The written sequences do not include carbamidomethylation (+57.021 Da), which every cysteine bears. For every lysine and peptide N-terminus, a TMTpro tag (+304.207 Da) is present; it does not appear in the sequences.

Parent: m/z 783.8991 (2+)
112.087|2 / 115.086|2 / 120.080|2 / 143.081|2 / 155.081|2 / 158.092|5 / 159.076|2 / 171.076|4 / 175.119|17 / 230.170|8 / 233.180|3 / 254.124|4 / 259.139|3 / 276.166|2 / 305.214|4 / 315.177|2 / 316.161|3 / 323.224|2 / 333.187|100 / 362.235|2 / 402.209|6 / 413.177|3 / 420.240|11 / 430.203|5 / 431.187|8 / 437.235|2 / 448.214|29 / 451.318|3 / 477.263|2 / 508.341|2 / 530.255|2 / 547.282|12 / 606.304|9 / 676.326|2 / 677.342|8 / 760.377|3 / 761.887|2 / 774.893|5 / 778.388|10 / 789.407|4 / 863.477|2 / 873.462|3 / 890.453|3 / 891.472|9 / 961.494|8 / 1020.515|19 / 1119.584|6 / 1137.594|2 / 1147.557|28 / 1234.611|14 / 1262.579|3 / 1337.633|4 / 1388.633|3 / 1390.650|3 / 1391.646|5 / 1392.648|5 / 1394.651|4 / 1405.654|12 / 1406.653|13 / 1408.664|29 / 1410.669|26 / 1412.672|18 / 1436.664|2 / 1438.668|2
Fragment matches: 333.187 y3; 448.214 y4; 1147.557 y11; 1020.515 b7; 175.119 y1; 1234.611 b9; 547.282 y5; 420.240 b1; 778.388 b5; 891.472 b6; 606.304 b3; 431.187 y4-NH3; 677.342 b4; 961.494 y9; 1119.584 b8; 158.092 y1-NH3; 430.203 y4-H2O; 774.893 precursor-H2O 2+; 305.214 intact tag; 789.407 y7; 890.453 y8; 873.462 b6-H2O; 760.377 b5-H2O; 316.161 y3-NH3; 259.139 y2-NH3; 530.255 y5-NH3; 863.477 a6; 276.166 y2; 477.263 b2; 676.326 y6; 315.177 y3-H2O; 112.087 imm(R-NH3); 159.076 internal GT
Best match: DGEATLEVDGTR
Certainty: 99%
Molecular formula: C58[13C]7H108N16[15N]2O26; Precursor error: -1.4 ppm; Matched intensity: 66%; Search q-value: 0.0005; Neutral mass: 1565.784 Da

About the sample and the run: In terms of species, the sample is from Homo sapiens. The peptides come from proteins digested with trypsin. Instrument: Orbitrap Exploris 480; fragmentation: HCD.